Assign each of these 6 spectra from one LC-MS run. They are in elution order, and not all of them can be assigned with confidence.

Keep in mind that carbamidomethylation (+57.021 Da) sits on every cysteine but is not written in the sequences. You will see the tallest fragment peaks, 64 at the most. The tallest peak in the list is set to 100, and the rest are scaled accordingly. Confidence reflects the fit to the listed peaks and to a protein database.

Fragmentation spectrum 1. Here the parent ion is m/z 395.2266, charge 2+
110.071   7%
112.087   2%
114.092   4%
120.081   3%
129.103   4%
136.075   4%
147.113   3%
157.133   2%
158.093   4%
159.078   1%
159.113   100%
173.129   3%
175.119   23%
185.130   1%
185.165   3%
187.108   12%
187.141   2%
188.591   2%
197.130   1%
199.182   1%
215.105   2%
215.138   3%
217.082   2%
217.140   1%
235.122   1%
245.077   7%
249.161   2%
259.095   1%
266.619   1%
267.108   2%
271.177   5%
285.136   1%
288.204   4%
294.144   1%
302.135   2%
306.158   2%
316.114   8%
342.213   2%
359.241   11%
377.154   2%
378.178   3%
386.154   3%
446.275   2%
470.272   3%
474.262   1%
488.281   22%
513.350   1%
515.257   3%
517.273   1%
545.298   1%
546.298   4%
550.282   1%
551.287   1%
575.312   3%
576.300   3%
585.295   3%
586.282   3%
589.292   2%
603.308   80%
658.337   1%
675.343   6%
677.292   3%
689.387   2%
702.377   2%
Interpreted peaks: y1 at 175.119 | y2 at 288.204 | y3 at 359.241 | y4 at 446.275 | y5 at 575.312 | b2 at 215.138 | y1-17 at 158.093 | y2-17 at 271.177 | y3-17 at 342.213 | b2-18 at 197.130 | a2 at 187.141 | imm(R-17) at 112.087
Top hit: LTESAIR (prob. 95%)
Modified residues: none

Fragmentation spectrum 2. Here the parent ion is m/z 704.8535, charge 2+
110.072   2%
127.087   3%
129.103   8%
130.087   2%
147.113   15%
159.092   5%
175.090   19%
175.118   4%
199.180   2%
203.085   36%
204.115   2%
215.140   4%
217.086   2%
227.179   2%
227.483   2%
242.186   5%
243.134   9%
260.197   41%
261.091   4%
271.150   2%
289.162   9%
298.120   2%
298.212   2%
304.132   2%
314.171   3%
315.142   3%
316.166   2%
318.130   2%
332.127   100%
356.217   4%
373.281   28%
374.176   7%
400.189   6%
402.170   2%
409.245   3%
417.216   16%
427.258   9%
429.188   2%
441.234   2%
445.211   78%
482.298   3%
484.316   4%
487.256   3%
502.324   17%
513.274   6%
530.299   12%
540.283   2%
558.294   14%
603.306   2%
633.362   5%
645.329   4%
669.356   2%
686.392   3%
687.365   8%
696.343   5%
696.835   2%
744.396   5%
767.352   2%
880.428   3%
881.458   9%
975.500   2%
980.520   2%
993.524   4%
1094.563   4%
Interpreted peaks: y1 at 175.118 | y2 at 289.162 | y5 at 645.329 | y6 at 744.396 | y7 at 881.458 | y7^2 at 441.234 | y8 at 980.520 | y9 at 1094.563 | b2 at 315.142 | b3 at 429.188 | y2-18 at 271.150 | y10-17^2 at 603.306 | b2-17 at 298.120 | b6-17^2 at 374.176 | precursor-17^2 at 696.343 | imm(H) at 110.072 | imm(W) at 159.092
Top hit: WQNVHVQIDNR (prob. 90%)
Modified residues: none

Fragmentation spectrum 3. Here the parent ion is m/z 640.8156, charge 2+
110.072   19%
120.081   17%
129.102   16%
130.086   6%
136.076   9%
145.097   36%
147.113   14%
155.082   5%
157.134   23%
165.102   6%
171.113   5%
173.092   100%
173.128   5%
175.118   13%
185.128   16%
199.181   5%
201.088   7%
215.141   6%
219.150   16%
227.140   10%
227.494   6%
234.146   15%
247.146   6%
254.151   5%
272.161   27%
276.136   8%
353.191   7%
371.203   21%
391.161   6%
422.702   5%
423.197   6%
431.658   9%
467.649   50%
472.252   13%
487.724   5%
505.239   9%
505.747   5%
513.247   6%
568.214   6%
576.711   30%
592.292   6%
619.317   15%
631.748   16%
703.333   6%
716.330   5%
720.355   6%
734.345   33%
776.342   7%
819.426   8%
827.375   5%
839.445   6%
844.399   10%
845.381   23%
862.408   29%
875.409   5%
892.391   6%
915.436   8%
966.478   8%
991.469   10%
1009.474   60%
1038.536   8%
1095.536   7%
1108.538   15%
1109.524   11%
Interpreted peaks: y1 at 147.113 | y2 at 234.146 | y3 at 371.203 | y4 at 472.252 | y5 at 619.317 | y6 at 734.345 | y7 at 862.408 | y8 at 1009.474 | y8^2 at 505.239 | y9 at 1108.538 | b2 at 173.092 | b3 at 272.161 | y1-18 at 129.102 | y1-17 at 130.086 | y3-18 at 353.191 | y6-18 at 716.330 | y7-18 at 844.399 | y7-17 at 845.381 | y7-18^2 at 422.702 | y7-17^2 at 423.197 | y8-18 at 991.469 | b2-18 at 155.082 | b3-18 at 254.151 | a2 at 145.097 | int(AV) at 171.113 | int(VF-28) at 219.150 | int(VF) at 247.146 | int(FQ) at 276.136 | int(FQD) at 391.161 | imm(H) at 110.072 | imm(F) at 120.081
Top hit: TAVFQDFTHSK (prob. 99%)
Modified residues: none

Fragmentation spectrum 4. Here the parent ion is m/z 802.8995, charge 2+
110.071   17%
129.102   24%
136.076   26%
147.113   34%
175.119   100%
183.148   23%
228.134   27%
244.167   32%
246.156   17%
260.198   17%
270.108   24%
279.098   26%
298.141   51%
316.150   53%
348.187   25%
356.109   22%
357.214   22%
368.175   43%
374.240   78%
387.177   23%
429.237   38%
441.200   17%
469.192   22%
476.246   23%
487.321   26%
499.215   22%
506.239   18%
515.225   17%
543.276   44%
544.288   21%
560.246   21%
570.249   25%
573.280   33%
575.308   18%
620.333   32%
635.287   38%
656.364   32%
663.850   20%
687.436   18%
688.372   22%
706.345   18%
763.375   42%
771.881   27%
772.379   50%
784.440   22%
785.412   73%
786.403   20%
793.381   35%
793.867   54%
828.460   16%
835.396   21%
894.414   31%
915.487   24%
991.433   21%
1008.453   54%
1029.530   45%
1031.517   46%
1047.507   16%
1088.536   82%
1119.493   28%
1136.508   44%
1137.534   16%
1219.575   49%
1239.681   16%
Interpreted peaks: y1 at 147.113 | y8 at 828.460 | y9 at 915.487 | y10 at 1029.530 | y12 at 1239.681 | y12^2 at 620.333 | y13^2 at 663.850 | b2 at 279.098 | y1-18 at 129.102 | imm(H) at 110.071 | imm(Y) at 136.076
Top hit: YDSPINSASHVLSSK (prob. 90%)
Modified residues: none

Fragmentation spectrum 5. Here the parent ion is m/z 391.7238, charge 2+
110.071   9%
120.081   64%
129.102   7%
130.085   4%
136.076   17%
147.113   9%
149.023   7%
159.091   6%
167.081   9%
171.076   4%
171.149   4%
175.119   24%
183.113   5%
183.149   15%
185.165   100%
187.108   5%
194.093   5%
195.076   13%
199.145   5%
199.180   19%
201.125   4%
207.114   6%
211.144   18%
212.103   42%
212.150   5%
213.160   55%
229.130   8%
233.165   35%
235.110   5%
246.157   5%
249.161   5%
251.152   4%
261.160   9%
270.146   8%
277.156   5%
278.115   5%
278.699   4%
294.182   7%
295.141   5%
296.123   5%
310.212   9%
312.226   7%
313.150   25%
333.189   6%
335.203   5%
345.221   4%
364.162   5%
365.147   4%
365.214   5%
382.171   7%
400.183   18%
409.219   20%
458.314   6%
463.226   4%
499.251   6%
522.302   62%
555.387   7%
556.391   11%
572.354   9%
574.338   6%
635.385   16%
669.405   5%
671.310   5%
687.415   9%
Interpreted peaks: none made
Top hit: not identified

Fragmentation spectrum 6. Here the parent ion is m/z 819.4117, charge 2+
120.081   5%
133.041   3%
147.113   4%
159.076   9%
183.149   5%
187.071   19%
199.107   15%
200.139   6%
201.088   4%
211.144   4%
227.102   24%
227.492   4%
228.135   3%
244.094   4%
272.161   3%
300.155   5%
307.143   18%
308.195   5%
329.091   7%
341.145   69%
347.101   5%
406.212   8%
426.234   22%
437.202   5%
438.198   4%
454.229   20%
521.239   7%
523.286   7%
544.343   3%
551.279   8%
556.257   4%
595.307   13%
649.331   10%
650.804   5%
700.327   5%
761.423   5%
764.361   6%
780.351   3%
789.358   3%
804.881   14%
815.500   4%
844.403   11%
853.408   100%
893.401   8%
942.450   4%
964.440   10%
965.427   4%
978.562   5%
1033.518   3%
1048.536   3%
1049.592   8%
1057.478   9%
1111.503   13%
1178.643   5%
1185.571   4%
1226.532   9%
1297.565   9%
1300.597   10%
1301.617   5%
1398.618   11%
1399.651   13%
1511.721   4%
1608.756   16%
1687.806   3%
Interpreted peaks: y1 at 147.113 | y5 at 544.343 | y8 at 815.500 | y9 at 978.562 | y10 at 1049.592 | y11 at 1178.643 | b2 at 187.071 | b3 at 347.101 | b3-18 at 329.091 | a2 at 159.076 | imm(C(cam)) at 133.041
Top hit: EGCLEAYTGIVQGLK (prob. 90%)
Modified residues: only the fixed ones
Looks chimeric with: DAIPENLPPLTADFAEDKDVCK, charge 3, m/z 820.07; its peaks: b3 at 300.155 | y2 at 307.143 | y3 at 406.212 | y4 at 521.239 | y5 at 649.331 | y6 at 764.361 | y7 at 893.401 | y8 at 964.440 | y9 at 1111.503 | y10 at 1226.532 | y11 at 1297.565 | y12 at 1398.618 | y14 at 1608.756

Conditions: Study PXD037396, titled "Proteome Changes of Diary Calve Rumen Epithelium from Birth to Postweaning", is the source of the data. Source organism: Bos taurus. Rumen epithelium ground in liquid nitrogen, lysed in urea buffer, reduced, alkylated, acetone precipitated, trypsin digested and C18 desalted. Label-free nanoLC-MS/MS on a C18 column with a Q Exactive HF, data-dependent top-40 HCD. Sample details: strain: Holstein; material: rumen epithelium. Proteins were proteolysed with trypsin. The fragmentation method was HCD, and the measurements were made on Q Exactive HF.